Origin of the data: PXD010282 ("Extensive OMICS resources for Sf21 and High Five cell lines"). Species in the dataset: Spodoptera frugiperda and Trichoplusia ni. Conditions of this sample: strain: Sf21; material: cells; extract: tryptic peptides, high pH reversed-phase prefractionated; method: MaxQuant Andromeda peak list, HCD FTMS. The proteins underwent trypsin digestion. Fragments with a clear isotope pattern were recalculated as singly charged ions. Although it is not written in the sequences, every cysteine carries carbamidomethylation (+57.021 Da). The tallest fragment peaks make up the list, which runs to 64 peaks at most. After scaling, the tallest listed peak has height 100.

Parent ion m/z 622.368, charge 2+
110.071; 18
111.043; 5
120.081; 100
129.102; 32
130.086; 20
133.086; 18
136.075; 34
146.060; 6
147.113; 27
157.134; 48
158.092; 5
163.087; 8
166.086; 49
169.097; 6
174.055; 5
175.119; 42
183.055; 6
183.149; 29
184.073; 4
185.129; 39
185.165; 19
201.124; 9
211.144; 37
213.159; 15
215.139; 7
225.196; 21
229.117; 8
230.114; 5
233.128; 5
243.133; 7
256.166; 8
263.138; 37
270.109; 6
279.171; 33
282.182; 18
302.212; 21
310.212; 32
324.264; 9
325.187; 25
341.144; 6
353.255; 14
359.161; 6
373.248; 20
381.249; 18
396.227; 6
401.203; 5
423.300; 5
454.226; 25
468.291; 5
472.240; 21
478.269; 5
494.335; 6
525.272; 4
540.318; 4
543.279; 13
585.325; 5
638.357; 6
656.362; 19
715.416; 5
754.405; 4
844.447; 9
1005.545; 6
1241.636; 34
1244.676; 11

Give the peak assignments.
* 166.086 = y1 +F
* 279.171 = y2 +I
* 185.129 = b2 +AL
* 401.203 = b4 +ES
* 472.240 = b5 +A
* 585.325 = b6 +I
* 656.362 = b7 +A
* 454.226 = b5-H2O
* 638.357 = b7-H2O
* 157.134 = a2
* 256.166 = int AIA
* 282.182 = int IAP
* 310.212 = int PIV
* 381.249 = int APIV
* 423.300 = int PIVI
* 120.081 = F immonium

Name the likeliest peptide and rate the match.
1. ALESAIAPIVIF, 0.99

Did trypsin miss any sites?
None were missed.

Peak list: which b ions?
b2, b4, b5, b6 and b7.